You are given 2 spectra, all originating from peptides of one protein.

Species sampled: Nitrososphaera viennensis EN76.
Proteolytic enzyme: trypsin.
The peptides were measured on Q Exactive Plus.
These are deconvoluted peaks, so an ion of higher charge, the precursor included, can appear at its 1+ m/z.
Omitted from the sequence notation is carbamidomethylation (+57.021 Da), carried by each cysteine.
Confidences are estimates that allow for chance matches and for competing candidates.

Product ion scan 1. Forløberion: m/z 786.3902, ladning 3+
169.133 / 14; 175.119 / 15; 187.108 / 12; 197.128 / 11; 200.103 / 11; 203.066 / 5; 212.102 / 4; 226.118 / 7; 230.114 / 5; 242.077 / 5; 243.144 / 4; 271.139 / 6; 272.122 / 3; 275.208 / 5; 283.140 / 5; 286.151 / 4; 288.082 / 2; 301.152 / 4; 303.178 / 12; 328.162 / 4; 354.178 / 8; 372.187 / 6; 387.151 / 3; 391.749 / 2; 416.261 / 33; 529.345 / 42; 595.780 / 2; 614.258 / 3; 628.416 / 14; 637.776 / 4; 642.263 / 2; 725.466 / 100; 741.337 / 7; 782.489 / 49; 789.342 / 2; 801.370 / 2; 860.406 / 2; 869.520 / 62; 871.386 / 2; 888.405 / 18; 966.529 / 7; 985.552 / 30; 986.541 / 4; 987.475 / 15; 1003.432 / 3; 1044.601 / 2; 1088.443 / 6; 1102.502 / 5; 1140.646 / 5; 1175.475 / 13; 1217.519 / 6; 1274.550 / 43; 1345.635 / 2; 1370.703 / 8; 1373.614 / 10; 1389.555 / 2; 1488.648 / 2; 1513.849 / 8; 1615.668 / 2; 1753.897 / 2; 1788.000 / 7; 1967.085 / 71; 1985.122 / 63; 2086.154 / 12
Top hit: VSGCTVHFVDDGVDSGPVILQR
Confidence: 0.99
What each peak is: 725.466 (y6); 869.520 (y8); 782.489 (y7); 1274.550 (b12); 529.345 (y4); 416.261 (y3); 888.405 (b8); 987.475 (b9); 175.119 (y1); 169.133 (internal PV-CO); 628.416 (y5); 187.108 (b2); 303.178 (y2); 197.128 (internal PV); 1373.614 (b13); 1370.703 (y13); 226.118 (b3-H2O); 966.529 (y9-H2O); 741.337 (b7); 1217.519 (b11); 1102.502 (b10); 1140.646 (y11); 203.066 (internal DS); 637.776 (b12 2+); 286.151 (y2-NH3); 387.151 (internal VDDG); 272.122 (internal DGV); 860.406 (a8); 1753.897 (y16); 391.749 (y7 2+); 1488.648 (b14); 288.082 (internal DDG)

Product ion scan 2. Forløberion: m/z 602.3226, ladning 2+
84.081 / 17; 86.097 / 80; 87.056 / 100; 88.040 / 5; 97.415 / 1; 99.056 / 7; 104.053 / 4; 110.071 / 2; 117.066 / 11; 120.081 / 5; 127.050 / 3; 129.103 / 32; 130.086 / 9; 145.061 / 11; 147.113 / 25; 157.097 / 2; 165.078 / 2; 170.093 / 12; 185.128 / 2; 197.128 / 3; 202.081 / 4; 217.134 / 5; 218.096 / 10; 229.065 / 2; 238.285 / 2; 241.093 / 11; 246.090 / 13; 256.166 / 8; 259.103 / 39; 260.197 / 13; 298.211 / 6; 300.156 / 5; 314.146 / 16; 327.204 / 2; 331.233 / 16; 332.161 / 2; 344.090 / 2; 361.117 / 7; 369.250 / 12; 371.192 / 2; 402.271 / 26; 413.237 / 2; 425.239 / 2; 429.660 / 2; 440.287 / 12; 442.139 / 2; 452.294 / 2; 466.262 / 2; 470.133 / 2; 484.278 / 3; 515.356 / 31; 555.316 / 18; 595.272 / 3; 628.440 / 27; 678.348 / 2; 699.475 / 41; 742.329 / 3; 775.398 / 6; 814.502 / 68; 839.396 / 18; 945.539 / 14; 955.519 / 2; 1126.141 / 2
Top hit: GSNMDAILAAIK
Confidence: 0.99
What each peak is: 87.056 (imm N); 86.097 (imm L/I); 814.502 (y8); 699.475 (y7); 259.103 (b3); 129.103 (y1-H2O); 515.356 (y5); 628.440 (y6); 402.271 (y4); 147.113 (y1); 84.081 (imm K-NH3); 331.233 (y3); 945.539 (y9); 260.197 (y2); 246.090 (internal NM); 369.250 (internal AILA); 145.061 (b2); 117.066 (a2); 241.093 (b3-H2O); 218.096 (internal NM-CO); 130.086 (y1-NH3); 256.166 (internal LAA); 361.117 (internal NMD); 298.211 (internal AIL); 300.156 (internal DAI); 88.040 (imm D); 104.053 (imm M); 202.081 (internal SN); 127.050 (b2-H2O); 185.128 (internal AI); 413.237 (internal DAIL)

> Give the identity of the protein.
phosphoribosylglycinamide formyltransferase 1 (purN, A0A060HRC6).

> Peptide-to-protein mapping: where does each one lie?
GSNMDAILAAIK (12-23), VSGCTVHFVDDGVDSGPVILQR (137-158).

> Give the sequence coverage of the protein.
Sequence coverage: 34/205 residues, 17%.